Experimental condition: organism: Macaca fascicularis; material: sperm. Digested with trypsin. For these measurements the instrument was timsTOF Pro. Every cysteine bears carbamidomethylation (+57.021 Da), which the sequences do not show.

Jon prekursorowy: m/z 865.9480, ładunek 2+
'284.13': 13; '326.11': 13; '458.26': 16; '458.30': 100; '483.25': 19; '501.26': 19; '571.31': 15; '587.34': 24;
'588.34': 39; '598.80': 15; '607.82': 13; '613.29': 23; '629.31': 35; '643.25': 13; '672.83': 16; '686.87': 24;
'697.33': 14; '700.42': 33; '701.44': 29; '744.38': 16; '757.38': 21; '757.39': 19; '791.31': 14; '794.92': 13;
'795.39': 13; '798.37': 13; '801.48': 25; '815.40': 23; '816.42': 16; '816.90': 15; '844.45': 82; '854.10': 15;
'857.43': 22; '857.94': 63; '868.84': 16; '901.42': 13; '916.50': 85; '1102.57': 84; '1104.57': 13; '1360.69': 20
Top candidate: VTK[Carbamyl]EQWDTIEGLIR
Confidence: unlikely
Lower-ranked matches: [Carbamyl]-VTKEQWDTIEGLIR - unlikely
Neutral mass: 1729.881 Da
Fragment ions, taking the likeliest candidate:
458.30,y4
483.25,b4-H2O
501.26,b4
587.34,y5
629.31,b5
700.42,y6
757.38,y12-NH3²⁺
798.37,b6-NH3
801.48,y7
815.40,b6
816.42,y13²⁺
857.43,p-NH3²⁺
916.50,y8
1102.57,y9